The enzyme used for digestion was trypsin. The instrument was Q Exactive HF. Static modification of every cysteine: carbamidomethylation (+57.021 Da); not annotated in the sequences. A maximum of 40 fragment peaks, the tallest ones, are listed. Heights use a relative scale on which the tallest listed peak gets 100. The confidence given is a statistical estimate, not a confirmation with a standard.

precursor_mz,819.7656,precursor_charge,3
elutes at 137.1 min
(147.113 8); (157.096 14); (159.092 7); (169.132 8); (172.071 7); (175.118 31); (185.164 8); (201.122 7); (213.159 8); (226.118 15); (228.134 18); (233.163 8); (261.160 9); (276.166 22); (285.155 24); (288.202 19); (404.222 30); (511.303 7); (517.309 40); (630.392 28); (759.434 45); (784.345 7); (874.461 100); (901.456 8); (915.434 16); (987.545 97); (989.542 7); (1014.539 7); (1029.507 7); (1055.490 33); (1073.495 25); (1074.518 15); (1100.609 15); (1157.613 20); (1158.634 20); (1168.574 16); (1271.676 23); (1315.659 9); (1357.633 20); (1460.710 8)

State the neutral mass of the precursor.
By the relation M = (m/z − 1.00728) × 3, M is 2456.275 Da.

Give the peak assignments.
172.071 (int(NG)) | 175.118 (y1) | 228.134 (int(IN)) | 233.163 (a2) | 261.160 (b2) | 276.166 (y2) | 285.155 (int(ING)) | 404.222 (y3) | 511.303 (b4) | 517.309 (y4) | 630.392 (y5) | 759.434 (y6) | 874.461 (y7) | 915.434 (b8) | 987.545 (y8) | 1055.490 (b10-18) | 1073.495 (b10) | 1168.574 (b11-18) | 1271.676 (y11)

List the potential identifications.
LFIHSMGEGTINGLLDELLQTR [0.99]

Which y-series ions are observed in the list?
y1, y2, y3, y4, y5, y6, y7, y8 and y11.

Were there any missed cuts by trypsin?
No.

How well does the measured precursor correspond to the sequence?
Theoretical m/z = 819.7651, thus error = +0.7 ppm.